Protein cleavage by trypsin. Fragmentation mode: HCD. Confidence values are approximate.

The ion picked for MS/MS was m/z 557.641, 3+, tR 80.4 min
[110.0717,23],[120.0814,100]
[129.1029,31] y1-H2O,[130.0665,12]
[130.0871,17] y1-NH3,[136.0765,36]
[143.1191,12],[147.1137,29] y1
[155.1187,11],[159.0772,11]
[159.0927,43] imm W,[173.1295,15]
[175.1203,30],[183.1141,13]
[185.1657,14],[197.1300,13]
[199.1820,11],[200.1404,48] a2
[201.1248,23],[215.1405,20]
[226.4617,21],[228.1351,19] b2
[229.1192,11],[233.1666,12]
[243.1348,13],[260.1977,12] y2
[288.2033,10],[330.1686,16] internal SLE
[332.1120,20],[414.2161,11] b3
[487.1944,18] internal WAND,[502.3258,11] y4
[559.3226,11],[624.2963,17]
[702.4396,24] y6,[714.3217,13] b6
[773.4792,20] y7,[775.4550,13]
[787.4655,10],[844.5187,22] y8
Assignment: NIWANDLAASLELLK (99%)
Modifications: none | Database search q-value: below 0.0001